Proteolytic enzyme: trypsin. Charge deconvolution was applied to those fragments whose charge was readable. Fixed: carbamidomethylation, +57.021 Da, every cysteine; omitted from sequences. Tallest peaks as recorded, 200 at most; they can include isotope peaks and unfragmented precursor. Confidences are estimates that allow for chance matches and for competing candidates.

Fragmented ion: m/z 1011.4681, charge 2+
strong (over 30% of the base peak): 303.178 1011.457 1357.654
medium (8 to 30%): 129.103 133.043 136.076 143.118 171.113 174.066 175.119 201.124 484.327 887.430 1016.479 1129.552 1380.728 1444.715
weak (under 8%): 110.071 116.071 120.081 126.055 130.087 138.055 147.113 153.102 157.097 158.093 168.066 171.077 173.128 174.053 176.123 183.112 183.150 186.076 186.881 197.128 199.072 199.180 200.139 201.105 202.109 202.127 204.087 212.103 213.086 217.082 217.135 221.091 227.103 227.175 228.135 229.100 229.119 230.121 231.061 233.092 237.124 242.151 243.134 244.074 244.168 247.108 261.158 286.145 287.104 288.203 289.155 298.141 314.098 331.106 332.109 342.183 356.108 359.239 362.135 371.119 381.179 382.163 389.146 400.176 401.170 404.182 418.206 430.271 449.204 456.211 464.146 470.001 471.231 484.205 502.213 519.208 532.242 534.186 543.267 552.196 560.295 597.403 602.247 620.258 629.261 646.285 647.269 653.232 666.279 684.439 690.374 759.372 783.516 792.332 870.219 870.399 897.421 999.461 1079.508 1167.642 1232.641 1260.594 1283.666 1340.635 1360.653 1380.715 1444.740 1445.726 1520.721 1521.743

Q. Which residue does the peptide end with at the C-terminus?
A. Residue: arginine (R).

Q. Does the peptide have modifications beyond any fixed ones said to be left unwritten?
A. No modification to report.

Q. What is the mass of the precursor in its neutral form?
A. 2020.922 Da, i.e. (m/z − 1.00728) × 2.

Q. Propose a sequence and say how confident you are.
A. GLDDTYPMLEQLNNDQR, probability 99%

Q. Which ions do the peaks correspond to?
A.
136.076 → imm(Y)
143.118 → a2
153.102 → b2-H2O
158.093 → y1-NH3
171.113 → b2
175.119 → y1
176.123 → y1 M+1
199.072 → int. DT-H2O
200.139 → int. LN-CO
201.105 → int. PM-CO
201.124 → int. LD-CO
202.109 → int. PM-CO M+1
202.127 → int. LD-CO M+1
217.082 → int. DT
228.135 → int. LN
229.100 → int. PM
229.119 → int. LD
230.121 → int. LD M+1
231.061 → int. DD
242.151 → int. QL
243.134 → int. LE
286.145 → b3
303.178 → y2
314.098 → int. DDT-H2O
332.109 → int. DDT
342.183 → int. PML
401.170 → b4
418.206 → y3
471.231 → int. PMLE
484.205 → b5-H2O
502.213 → b5
532.242 → y4
629.261 → y5-NH3
646.285 → y5
647.269 → b6-H2O
759.372 → y6
870.399 → y7-NH3
887.430 → y7
999.461 → y8-NH3
1016.479 → y8
1129.552 → y9
1260.594 → y10
1340.635 → y11-NH3
1357.654 → y11
1520.721 → y12

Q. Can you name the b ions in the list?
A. b2, b3, b4 and b5.

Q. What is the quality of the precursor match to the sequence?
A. Theoretical m/z = 1011.4653, thus error = +2.8 ppm.

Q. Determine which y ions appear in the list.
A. y1, y2, y3, y4, y5, y6, y7, y8, y9, y10, y11 and y12.

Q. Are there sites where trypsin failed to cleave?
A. It has none.